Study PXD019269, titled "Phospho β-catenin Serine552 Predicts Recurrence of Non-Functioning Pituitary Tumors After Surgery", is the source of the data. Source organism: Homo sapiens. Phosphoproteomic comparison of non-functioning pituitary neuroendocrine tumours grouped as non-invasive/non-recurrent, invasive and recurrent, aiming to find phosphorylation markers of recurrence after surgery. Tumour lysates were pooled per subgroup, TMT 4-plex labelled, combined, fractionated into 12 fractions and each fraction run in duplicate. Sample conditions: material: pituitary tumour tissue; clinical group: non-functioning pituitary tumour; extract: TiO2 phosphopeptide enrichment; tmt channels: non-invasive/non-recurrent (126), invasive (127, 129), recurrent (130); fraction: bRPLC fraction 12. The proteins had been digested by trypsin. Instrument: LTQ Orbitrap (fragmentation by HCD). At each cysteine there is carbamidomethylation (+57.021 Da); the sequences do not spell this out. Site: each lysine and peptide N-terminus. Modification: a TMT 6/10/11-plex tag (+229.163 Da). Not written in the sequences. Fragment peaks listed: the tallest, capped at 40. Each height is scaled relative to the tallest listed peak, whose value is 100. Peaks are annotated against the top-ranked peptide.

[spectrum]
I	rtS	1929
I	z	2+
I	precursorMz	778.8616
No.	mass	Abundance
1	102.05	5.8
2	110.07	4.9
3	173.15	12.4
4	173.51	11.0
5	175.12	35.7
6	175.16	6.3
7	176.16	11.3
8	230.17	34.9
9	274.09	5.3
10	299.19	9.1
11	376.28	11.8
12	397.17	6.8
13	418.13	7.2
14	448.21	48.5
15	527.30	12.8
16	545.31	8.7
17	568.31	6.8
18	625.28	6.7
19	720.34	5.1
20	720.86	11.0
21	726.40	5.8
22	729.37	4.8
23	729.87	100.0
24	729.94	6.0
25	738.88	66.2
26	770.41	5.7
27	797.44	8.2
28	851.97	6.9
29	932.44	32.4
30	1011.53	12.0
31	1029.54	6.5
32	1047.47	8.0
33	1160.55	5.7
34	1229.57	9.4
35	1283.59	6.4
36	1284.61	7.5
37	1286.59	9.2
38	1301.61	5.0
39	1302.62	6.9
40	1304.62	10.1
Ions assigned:
mz,ion
175.12,y1+ +R
448.21,y4+ +SAD
932.44,y10+
1047.47,y11+ +D
1160.55,y12+ +L
397.17,b1+ +S[+79.9663]
625.28,b3+ +LD
527.30,b3-H3PO4+
726.40,b6-H3PO4+
797.44,b7-H3PO4+
1011.53,b9-H3PO4+
729.87,prec-H3PO4++
230.17,cleaved tag
Ranked matches:
  S[+79.9663]LDGAAAVDSADR (prob. 0.99)
PTMs: phosphorylation on S1
Formula: C57[13C]4H103N17[15N]O27P
Theoretical neutral mass: 1555.7082 Da
Error: +0.3 ppm
Explained intensity: 54%
Bond coverage: 5 of 12
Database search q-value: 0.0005
Precursor neutral mass: 1555.709 Da
Residues whose order the peaks leave open: G4-D9, S10-D12